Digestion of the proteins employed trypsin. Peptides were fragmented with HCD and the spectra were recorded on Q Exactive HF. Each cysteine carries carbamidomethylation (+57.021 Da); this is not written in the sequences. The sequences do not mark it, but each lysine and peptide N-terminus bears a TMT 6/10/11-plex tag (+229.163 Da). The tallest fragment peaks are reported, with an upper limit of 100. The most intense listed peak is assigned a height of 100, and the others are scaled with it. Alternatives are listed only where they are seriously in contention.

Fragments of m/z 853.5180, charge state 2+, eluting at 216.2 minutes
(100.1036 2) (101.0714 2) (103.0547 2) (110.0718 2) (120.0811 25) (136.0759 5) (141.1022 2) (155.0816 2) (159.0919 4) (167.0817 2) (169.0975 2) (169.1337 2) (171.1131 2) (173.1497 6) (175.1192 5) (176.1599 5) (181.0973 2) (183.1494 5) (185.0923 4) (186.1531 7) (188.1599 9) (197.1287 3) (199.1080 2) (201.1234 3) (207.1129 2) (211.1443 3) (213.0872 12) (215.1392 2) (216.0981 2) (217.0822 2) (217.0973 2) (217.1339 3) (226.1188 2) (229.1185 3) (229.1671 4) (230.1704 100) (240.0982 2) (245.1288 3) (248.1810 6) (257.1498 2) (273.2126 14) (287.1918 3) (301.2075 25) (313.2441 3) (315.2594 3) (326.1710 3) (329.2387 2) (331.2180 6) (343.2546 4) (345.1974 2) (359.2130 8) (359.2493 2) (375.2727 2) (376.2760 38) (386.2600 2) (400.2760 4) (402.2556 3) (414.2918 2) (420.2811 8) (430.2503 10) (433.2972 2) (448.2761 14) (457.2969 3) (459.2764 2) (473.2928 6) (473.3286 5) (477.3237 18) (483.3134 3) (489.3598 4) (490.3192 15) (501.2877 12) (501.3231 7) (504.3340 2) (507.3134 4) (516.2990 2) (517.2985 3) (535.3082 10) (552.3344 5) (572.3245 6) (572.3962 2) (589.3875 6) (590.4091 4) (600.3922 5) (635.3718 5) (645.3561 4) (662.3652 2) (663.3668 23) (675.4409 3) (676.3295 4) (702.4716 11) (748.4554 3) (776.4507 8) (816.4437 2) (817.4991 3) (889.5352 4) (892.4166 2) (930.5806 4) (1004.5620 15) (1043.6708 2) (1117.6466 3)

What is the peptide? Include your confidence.
AFSQIIDLVNK - 99%

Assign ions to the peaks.
376.2760 = y1; 490.3192 = y2; 589.3875 = y3; 702.4716 = y4; 817.4991 = y5; 930.5806 = y6; 1043.6708 = y7; 301.2075 = b1; 448.2761 = b2; 535.3082 = b3; 663.3668 = b4; 776.4507 = b5; 889.5352 = b6; 1004.5620 = b7; 1117.6466 = b8; 359.2493 = y1-NH3; 473.2928 = y2-NH3; 517.2985 = b3-H2O; 645.3561 = b4-H2O; 273.2126 = a1; 420.2811 = a2; 507.3134 = a3; 635.3718 = a4; 748.4554 = a5; 101.0714 = imm(Q); 120.0811 = imm(F); 230.1704 = intact tag